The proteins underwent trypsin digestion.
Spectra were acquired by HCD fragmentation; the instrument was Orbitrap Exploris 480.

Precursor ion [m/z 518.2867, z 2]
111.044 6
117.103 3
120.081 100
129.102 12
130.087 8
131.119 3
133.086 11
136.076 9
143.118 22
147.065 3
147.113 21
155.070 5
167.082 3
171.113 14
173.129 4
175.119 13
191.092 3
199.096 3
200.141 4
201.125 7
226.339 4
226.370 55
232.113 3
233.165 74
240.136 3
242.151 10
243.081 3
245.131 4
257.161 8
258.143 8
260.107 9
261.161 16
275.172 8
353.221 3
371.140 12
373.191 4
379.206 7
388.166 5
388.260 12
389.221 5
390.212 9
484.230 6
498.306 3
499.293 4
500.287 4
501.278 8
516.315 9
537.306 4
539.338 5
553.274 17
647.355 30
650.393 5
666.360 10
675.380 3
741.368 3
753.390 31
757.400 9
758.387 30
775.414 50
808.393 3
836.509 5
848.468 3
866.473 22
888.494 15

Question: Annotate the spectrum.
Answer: imm(F) at 120.08 | a2 at 233.17 | y6 at 775.41 | y5 at 647.36 | y6-NH3 at 758.39 | y1 at 147.11 | b2 at 261.16 | y7 at 888.49 | y1-H2O at 129.10 | y3 at 388.26 | int LQ at 242.15 | int QM at 260.11 | y4 at 516.32 | y2-H2O at 257.16 | y2 at 275.17 | y1-NH3 at 130.09 | y2-NH3 at 258.14 | int QMQ at 388.17 | b3 at 389.22 | y4-NH3 at 499.29 | int LQM at 373.19 | y4-H2O at 498.31 | int QM-CO at 232.11

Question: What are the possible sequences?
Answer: FLQMQLQK
Assignment confidence: 0.99

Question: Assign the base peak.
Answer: That's imm(F) at m/z 120.081, in other words the immonium ion of phenylalanine.

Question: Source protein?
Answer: Kelch-like ECH-associated protein 1 (KEAP1, Q14145), residues 280 to 287.

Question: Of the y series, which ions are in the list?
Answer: y1, y2, y3, y4, y5, y6 and y7.